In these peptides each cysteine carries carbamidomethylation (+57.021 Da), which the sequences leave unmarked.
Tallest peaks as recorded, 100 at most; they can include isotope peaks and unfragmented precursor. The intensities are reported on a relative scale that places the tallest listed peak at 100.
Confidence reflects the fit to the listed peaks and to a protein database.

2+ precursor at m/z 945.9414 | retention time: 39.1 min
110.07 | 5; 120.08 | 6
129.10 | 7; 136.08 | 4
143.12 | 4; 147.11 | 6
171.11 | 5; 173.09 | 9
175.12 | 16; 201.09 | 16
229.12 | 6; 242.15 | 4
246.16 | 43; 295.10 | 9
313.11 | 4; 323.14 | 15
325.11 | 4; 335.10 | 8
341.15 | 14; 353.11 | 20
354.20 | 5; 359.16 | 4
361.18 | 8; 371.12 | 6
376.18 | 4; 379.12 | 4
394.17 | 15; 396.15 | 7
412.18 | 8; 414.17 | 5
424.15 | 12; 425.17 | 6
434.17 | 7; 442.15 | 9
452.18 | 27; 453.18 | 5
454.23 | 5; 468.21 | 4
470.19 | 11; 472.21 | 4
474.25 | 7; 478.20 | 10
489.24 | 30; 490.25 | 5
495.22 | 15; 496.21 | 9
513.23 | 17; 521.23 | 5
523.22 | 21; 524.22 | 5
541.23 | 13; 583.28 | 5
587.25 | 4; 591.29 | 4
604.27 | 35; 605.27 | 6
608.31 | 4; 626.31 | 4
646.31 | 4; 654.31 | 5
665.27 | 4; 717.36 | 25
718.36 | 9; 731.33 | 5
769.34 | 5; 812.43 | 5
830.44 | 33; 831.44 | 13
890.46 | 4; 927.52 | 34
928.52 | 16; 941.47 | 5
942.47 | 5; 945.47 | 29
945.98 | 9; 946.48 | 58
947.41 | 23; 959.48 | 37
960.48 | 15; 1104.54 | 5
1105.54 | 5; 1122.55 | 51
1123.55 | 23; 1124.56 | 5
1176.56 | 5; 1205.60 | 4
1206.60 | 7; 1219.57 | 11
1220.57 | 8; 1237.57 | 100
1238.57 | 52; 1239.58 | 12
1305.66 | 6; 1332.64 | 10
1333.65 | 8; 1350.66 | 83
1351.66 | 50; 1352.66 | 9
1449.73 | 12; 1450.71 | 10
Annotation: [(136.08, "immonium Y"), (173.09, "a2"), (175.12, "y1"), (201.09, "b2"), (229.12, "internal ID"), (246.16, "y2"), (341.15, "internal D[Dehydrated]GSV"), (361.18, "y3"), (371.12, "internal ED[Dehydrated]GS"), (424.15, "b5-H2O"), (472.21, "internal IDQD"), (489.24, "y4"), (490.25, "y4 iso1"), (513.23, "a6"), (521.23, "internal IDYE"), (523.22, "b6-H2O"), (524.22, "b6-H2O iso1"), (541.23, "b6"), (604.27, "y5"), (605.27, "y5 iso1"), (626.31, "a7"), (654.31, "b7"), (717.36, "y6"), (718.36, "y6 iso1"), (769.34, "b8"), (812.43, "y7-H2O"), (830.44, "y7"), (831.44, "y7 iso1"), (941.47, "y8-H2O"), (942.47, "y8-H2O iso1"), (959.48, "y8"), (960.48, "y8 iso1"), (1104.54, "y9-H2O"), (1105.54, "y9-H2O iso1"), (1122.55, "y9"), (1123.55, "y9 iso1"), (1124.56, "y9 iso2"), (1219.57, "y10-H2O"), (1220.57, "y10-H2O iso1"), (1237.57, "y10"), (1238.57, "y10 iso1"), (1239.58, "y10 iso2"), (1332.64, "y11-H2O"), (1333.65, "y11-H2O iso1"), (1350.66, "y11"), (1351.66, "y11 iso1"), (1352.66, "y11 iso2"), (1449.73, "y12")]
Best candidate: AED[Dehydrated]GSVIDYELIDQDAR
Match probability: 75%
Runners-up: AEDGS[Dehydrated]VIDYELIDQDAR - 10%
Source protein: Annexin A2 (ANXA2, P07355)

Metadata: The sample originates from Homo sapiens. Experimental condition: strain: primary bone marrow mesenchymal stem cells; material: extracellular vesicles from conditioned medium; treatment: 3D dynamic aggregate culture; medium: alpha-MEM with 10% EV-depleted fetal bovine serum; extract: PEG precipitation, S-trap digest, high pH reversed-phase fractionation. Proteolysis was carried out with trypsin. Spectra from Q Exactive HF.